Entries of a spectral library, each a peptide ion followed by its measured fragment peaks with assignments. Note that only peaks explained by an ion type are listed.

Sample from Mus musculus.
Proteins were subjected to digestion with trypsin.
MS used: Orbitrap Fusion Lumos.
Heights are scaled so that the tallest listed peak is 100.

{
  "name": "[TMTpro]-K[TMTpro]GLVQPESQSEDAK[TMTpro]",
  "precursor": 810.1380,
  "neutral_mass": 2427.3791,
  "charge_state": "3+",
  "peak_list": [[216.101,16.0,"int SQ"],[305.216,29.5,"whole tag"],[451.320,59.3,"y(1)"],[454.319,40.1,"b(3)²⁺"],[503.857,64.6,"b(4)²⁺"],[522.364,72.6,"y(2)"],[567.879,100.0,"b(5)²⁺"],[637.385,52.8,"y(3)"],[737.523,33.1,"b(1)"],[766.433,30.0,"y(4)"],[853.466,22.5,"y(5)"],[879.618,17.8,"a(3)"],[907.628,31.6,"b(3)"],[1006.677,24.1,"b(4)"],[1068.549,26.7,"y(7)"],[1134.755,30.2,"b(5)"],[1294.670,45.3,"y(9)"]]
}
ID confidence: very strong

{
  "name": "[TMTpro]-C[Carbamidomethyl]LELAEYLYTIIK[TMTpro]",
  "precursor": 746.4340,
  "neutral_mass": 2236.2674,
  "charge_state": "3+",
  "peak_list": [[102.056,23.0,"Imm-E"],[136.076,100.0,"Imm-Y"],[305.216,21.6,"whole tag"],[451.321,60.1,"y(1)"],[564.403,59.6,"y(2)"],[578.335,11.0,"b(2)"],[677.494,11.7,"y(3)"],[707.371,71.3,"b(3)"],[820.469,44.5,"b(4)"],[821.462,11.5,"y(11)-H2O²⁺"],[891.497,31.4,"b(5)"],[1020.538,65.1,"b(6)"],[1183.599,13.9,"b(7)"]]
}
ID confidence: very strong

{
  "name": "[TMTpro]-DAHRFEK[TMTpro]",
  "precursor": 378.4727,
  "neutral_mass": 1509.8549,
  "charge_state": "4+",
  "peak_list": [[102.055,32.0,"Imm-E"],[110.072,100.0,"Imm-H"],[112.088,6.2,"Imm-R-NH3"],[120.082,20.2,"Imm-F"],[209.104,5.8,"int AH"],[221.642,24.0,"y(4)⁴⁺"],[305.216,35.1,"whole tag"],[340.871,9.1,"y(5)³⁺"],[384.212,4.7,"b(4)-NH3²⁺"],[392.727,5.8,"b(4)²⁺"],[420.243,55.3,"b(1)"],[442.275,42.6,"y(4)²⁺"],[451.322,57.4,"y(1)"],[491.283,12.7,"b(2)"],[510.802,16.0,"y(5)²⁺"]]
}
ID confidence: very strong